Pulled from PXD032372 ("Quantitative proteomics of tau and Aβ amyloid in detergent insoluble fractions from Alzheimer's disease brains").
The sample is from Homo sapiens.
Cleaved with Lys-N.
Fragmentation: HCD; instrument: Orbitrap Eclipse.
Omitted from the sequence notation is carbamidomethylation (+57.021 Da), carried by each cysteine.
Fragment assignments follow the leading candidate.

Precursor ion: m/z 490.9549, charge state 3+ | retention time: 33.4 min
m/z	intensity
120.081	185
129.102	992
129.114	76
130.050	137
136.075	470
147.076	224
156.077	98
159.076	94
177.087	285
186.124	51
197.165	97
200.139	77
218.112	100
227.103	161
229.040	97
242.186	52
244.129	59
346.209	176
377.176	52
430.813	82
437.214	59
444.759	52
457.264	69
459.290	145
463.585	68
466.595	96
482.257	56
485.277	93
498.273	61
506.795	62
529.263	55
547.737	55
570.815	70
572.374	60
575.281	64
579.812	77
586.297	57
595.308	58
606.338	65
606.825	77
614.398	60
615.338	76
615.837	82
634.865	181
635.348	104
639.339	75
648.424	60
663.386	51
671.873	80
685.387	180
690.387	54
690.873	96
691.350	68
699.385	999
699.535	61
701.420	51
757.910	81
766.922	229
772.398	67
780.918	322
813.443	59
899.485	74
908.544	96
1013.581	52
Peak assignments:
130.05 → y1-NH3
147.08 → y1
218.11 → y2
242.19 → b2
346.21 → y3
459.29 → y4
485.28 → precursor-NH3 3+
498.27 → b9-NH3 2+
506.80 → b9 2+
570.82 → y10-H2O 2+
572.37 → y5
579.81 → y10 2+
606.34 → y11-H2O 2+
606.83 → y11-NH3 2+
615.34 → y11 2+
615.84 → y11 2+ iso1
671.87 → y12 2+
701.42 → y6
813.44 → y7-NH3
899.49 → b8
Possible identities:
  KIAKAEEELIKAQ: high
Modifications: none
Elemental formula: C65H115N17O21
Calculated mass: 1469.8453 Da
Precursor error: -1.7 ppm
Backbone bonds with an ion: 9 of 12
Precursor neutral mass: 1469.843 Da
Order taken from the database: K4-E7